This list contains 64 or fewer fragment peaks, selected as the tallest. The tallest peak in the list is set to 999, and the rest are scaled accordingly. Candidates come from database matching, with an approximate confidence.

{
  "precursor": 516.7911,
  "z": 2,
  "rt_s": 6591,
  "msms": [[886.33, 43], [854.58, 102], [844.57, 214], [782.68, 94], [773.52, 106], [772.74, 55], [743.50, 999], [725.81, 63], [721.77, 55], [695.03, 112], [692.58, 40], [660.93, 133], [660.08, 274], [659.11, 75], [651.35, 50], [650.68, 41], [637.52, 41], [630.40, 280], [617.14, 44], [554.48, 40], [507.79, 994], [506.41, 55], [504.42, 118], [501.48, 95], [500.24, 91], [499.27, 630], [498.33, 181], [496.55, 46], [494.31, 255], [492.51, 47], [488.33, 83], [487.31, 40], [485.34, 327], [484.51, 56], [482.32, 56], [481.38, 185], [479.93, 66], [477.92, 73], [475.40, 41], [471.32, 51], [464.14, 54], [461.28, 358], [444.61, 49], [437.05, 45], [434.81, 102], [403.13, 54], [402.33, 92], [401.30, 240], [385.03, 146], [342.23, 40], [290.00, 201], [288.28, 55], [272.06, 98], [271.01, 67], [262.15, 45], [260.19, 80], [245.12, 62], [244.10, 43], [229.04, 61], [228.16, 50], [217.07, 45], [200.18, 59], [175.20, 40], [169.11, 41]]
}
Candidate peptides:
1) (cam)-MTLEQLLK (75%)
2) M(cam)TLEQLLK (10%)
From protein: Putative ABC transporter substrate-binding lipoprotein YhfQ (yhfQ, C0SP94); Protein positions: 242-249; Taxon: Bacillus subtilis
Interpreted peaks for the first candidate:
y2	260.19
a2	262.15
b2-H2O	272.06
b2	290.00
b3-H2O	385.03
y4	501.48
precursor-H2O^2	507.79
y5	630.40
y6	743.50
b6	773.52
y7	844.57

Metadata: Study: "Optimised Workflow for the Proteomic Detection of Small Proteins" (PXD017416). The specimen is from Bacillus subtilis subsp. subtilis str. 168. Protein cleavage by trypsin. Fragmentation method: CID. Fragments were measured at unit resolution, so match them within 0.5 m/z.